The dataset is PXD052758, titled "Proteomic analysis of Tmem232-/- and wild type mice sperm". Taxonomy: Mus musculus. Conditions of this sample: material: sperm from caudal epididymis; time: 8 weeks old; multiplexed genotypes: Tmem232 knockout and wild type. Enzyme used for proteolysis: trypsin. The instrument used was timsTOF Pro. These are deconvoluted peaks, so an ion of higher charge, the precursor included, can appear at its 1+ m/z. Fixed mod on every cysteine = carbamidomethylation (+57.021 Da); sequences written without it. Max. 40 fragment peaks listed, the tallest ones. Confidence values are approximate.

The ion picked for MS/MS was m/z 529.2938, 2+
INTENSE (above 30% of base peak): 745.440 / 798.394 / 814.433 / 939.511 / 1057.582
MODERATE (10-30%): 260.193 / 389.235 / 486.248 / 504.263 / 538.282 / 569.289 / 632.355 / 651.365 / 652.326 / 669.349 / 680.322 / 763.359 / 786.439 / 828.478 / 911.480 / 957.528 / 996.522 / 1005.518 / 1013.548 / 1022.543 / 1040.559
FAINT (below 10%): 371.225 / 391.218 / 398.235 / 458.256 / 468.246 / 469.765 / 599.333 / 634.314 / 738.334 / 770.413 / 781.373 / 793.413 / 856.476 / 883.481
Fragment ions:
260.193,y(2)
371.225,y(3)-18
389.235,y(3)
469.765,y(8)-18^2+
486.248,y(4)-18
504.263,y(4)
632.355,y(5)
652.326,b(6)-17
669.349,b(6)
745.440,y(6)
781.373,b(7)-17
798.394,b(7)
828.478,y(7)
883.481,a(8)
911.480,b(8)
939.511,y(8)-17
1057.582,precursor
Sequence: TQT(-18.01)LKDELK
Confidence in the match: leaning, 80%
Could also be: T(-18.01)QTLKDELK [doubtful, 10%]
Neutral mass: 1056.573 Da